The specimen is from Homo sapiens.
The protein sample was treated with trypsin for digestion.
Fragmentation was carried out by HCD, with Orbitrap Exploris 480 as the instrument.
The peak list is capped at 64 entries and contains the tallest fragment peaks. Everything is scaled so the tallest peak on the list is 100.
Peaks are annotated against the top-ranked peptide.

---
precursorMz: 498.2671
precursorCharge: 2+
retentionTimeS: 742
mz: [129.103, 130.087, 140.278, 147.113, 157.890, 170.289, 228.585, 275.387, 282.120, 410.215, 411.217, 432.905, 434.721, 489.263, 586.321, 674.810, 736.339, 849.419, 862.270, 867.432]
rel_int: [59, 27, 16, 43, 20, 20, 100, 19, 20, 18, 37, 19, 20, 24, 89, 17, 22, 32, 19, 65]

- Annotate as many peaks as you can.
  y1+ +K 147.113, y4+ +DNI 489.263, y5+ +P 586.321, b3+ +SGH 282.120, b4+ +K 410.215, b7+ +PDN 736.339, b8+ +I 849.419, y1-H2O+ 129.103, y1-NH3+ 130.087

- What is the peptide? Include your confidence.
  SGHKPDNIK
Chance of being right: 0.99